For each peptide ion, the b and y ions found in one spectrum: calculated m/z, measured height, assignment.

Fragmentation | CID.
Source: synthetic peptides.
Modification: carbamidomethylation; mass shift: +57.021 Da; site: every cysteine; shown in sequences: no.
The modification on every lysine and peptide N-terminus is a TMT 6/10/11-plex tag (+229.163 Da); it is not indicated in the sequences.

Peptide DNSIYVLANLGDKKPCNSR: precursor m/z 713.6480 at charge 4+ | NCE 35
1. 262.1510 | 1 y2
2. 345.1971 | 7 b1
3. 376.1939 | 2 y3
4. 449.9359 | 100 y7+++
5. 459.2401 | 4 b2
6. 488.2782 | 2 y8+++
7. 495.7712 | 3 y6++
8. 507.2854 | 6 y9+++
9. 544.9800 | 8 y10+++
10. 546.2721 | 22 b3
11. 582.9943 | 11 y11+++
12. 606.6734 | 15 y12+++
13. 633.2773 | 18 y5
14. 644.3681 | 30 y13+++
15. 659.3562 | 61 b4
16. 674.4002 | 62 y7++
17. 677.3909 | 14 y14+++
18. 731.7453 | 10 y15+++
19. 731.9136 | 15 y8++
20. 740.4383 | 11 b14+++
21. 760.4244 | 60 y9++
22. 769.4400 | 4 y16+++
23. 772.7892 | 4 b15+++
24. 798.4507 | 3 y17+++
25. 816.9664 | 24 y10++
26. 822.4195 | 64 b5
27. 826.1328 | 5 b16+++
28. 836.4650 | 10 y18+++
29. 864.1470 | 9 b17+++
30. 873.9879 | 79 y11++
31. 893.1577 | 47 b18+++
32. 909.5065 | 99 y12++
33. 921.4879 | 46 b6
34. 931.5248 | 4 b13++
35. 966.0485 | 66 y13++
36. 990.5352 | 6 y6
37. 1015.5827 | 29 y14++
38. 1034.5720 | 9 b7
39. 1097.1144 | 24 y15++
40. 1105.6091 | 3 b8
41. 1110.1538 | 1 b14++
42. 1153.6564 | 1 y16++
43. 1219.6520 | 3 b9
44. 1332.7361 | 1 b10
45. 1347.7931 | 1 y7
46. 1504.7845 | 12 b12

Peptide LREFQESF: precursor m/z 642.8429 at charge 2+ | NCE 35
1. 253.1183 | 12 y2
2. 343.2543 | 6 b1
3. 382.1609 | 4 y3
4. 388.2368 | 8 b4++
5. 452.2661 | 27 b5++
6. 471.7194 | 3 y7++
7. 499.3554 | 11 b2
8. 510.2195 | 5 y4
9. 516.7874 | 100 b6++
10. 560.3034 | 78 b7++
11. 628.3979 | 31 b3
12. 657.2878 | 3 y5
13. 775.4664 | 10 b4
14. 903.5250 | 16 b5
15. 942.4316 | 6 y7
16. 1032.5675 | 24 b6
17. 1119.5996 | 6 b7

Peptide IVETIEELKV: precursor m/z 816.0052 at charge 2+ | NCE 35
1. 343.2543 | 22 b1
2. 442.3227 | 15 b2
3. 475.3441 | 14 y2
4. 571.3653 | 23 b3
5. 588.4282 | 21 y3
6. 644.8817 | 2 y9++
7. 672.4130 | 16 b4
8. 717.4708 | 22 y4
9. 757.4657 | 100 b9++
10. 785.4970 | 23 b5
11. 846.5134 | 22 y5
12. 914.5396 | 18 b6
13. 959.5975 | 12 y6
14. 1043.5822 | 21 b7
15. 1060.6451 | 23 y7
16. 1156.6663 | 12 b8
17. 1189.6877 | 18 y8
18. 1288.7561 | 30 y9

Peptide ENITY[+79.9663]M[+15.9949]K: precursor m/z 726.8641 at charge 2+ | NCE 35
1. 359.2128 | 16 b1
2. 376.2757 | 16 y1
3. 434.1979 | 2 y4++
4. 473.2557 | 19 b2
5. 490.7399 | 3 y5++
6. 523.3112 | 8 y2
7. 547.7614 | 2 y6++
8. 586.3398 | 21 b3
9. 687.3875 | 100 b4
10. 766.3408 | 5 y3
11. 867.3885 | 14 y4
12. 930.4171 | 7 b5
13. 980.4725 | 8 y5
14. 1077.4525 | 10 b6
15. 1094.5155 | 13 y6

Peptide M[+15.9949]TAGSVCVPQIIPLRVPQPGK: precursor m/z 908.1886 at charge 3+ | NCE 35
1. 530.3500 | 33 y3
2. 610.8875 | 67 y9++
3. 755.4613 | 33 y5
4. 836.5272 | 100 y13++
5. 854.5297 | 33 y6
6. 886.0614 | 100 y14++
7. 952.4429 | 33 b7
8. 966.0767 | 33 y15++
9. 1051.5114 | 67 b8
10. 1087.6377 | 67 y18++
11. 1123.7148 | 67 y8
12. 1173.6801 | 67 y20++
13. 1220.7677 | 67 y9

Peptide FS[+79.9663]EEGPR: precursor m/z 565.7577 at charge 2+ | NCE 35
1. 175.1190 | 4 y1
2. 272.1717 | 12 y2
3. 294.1428 | 2 y5++
4. 329.1932 | 100 y3
5. 377.2386 | 9 b1
6. 458.2358 | 58 y4
7. 544.2370 | 17 b2
8. 587.2784 | 55 y5
9. 673.2796 | 14 b3
10. 754.2767 | 4 y6
11. 802.3221 | 56 b4
12. 859.3436 | 13 b5
13. 956.3964 | 2 b6

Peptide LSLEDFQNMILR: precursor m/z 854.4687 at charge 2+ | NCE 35
1. 288.2030 | 1 y2
2. 343.2543 | 15 b1
3. 401.2871 | 2 y3
4. 430.2863 | 14 b2
5. 532.3276 | 4 y4
6. 543.3704 | 10 b3
7. 646.3705 | 6 y5
8. 672.4130 | 24 b4
9. 774.4291 | 7 y6
10. 787.4399 | 100 b5
11. 921.4975 | 100 y7
12. 934.5083 | 10 b6
13. 1036.5244 | 24 y8
14. 1062.5669 | 10 b7
15. 1165.5670 | 18 y9
16. 1176.6099 | 11 b8
17. 1278.6511 | 12 y10
18. 1307.6503 | 9 b9
19. 1365.6831 | 36 y11
20. 1420.7344 | 9 b10
21. 1533.8185 | 8 b11

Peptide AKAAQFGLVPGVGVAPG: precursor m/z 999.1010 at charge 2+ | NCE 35
1. 623.3896 | 20 b8++
2. 653.3617 | 28 y8
3. 658.4652 | 2 b2
4. 672.9238 | 55 b9++
5. 729.5023 | 1 b3
6. 749.9609 | 6 b11++
7. 752.4301 | 3 y9
8. 799.4952 | 18 b12++
9. 800.5394 | 13 b4
10. 828.0059 | 14 b13++
11. 877.5401 | 45 b14++
12. 913.0587 | 99 b15++
13. 928.5980 | 3 b5
14. 1075.6664 | 3 b6
15. 1132.6879 | 1 b7
16. 1245.7720 | 13 b8
17. 1344.8403 | 100 b9
18. 1597.9830 | 2 b12
19. 1754.0729 | 1 b14